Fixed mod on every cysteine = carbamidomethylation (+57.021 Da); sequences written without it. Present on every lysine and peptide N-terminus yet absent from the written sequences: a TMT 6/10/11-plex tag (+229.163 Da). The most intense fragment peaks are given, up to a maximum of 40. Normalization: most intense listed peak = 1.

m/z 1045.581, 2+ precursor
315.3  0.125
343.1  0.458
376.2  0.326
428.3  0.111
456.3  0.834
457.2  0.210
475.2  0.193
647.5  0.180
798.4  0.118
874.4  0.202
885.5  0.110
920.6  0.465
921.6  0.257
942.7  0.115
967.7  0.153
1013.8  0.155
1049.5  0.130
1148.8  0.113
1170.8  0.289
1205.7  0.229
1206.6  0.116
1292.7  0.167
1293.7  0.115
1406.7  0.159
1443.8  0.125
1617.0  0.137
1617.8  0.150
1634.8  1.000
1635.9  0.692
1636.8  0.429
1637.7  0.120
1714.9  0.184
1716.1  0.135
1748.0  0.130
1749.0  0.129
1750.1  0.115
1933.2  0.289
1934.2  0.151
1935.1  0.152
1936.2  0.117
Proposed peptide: LLPMNSGVEGSETAVK
Certainty: 99%
PTMs: only the fixed ones | Elemental formula: C85[13C]8H158N20[15N]2O29S | Calculated monoisotopic mass: 2089.1495 Da | Share of listed intensity explained: 79% | Bonds covered: 11 of 15 | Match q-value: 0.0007 | Protein match: Ornithine aminotransferase (PECAL_4P25140, A0A8J2SMF8) | Protein's organism: Pelagomonas calceolata | Observed mass: 2089.147 Da
Interpreted peaks:
315.3  0.125 = a1
343.1  0.458 = b1
376.2  0.326 = y1
428.3  0.111 = a2
456.3  0.834 = b2
457.2  0.210 = b2+i
475.2  0.193 = y2
647.5  0.180 = y4
798.4  0.118 = b5
874.4  0.202 = y15²⁺
885.5  0.110 = b6
920.6  0.465 = y7
921.6  0.257 = y7+i
942.7  0.115 = b7
967.7  0.153 = unassigned
1013.8  0.155 = unassigned
1049.5  0.130 = y8
1148.8  0.113 = y9
1170.8  0.289 = b9
1205.7  0.229 = y10
1206.6  0.116 = y10+i
1292.7  0.167 = y11
1293.7  0.115 = y11+i
1406.7  0.159 = y12
1443.8  0.125 = b12
1617.0  0.137 = unassigned
1617.8  0.150 = y14-NH3
1634.8  1.000 = y14
1635.9  0.692 = y14+i
1636.8  0.429 = unassigned
1637.7  0.120 = unassigned
1714.9  0.184 = b15
1716.1  0.135 = unassigned
1748.0  0.130 = y15
1749.0  0.129 = y15+i
1750.1  0.115 = unassigned
1933.2  0.289 = unassigned
1934.2  0.151 = unassigned
1935.1  0.152 = unassigned
1936.2  0.117 = unassigned

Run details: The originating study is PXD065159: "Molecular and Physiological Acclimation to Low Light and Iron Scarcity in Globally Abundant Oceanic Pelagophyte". Organism of origin: Pelagomonas calceolata. Sample conditions: strain: CCMP1756; material: cells; medium: Aquil synthetic seawater; mixed conditions: iron replete, deplete and resupply at high and low light, day and night, plus pooled reference; fraction: 3. The proteins were cleaved with trypsin. Fragmentation was carried out by CID, with LTQ Orbitrap Velos as the instrument. Fragments were measured at unit resolution, so match them within 0.5 m/z.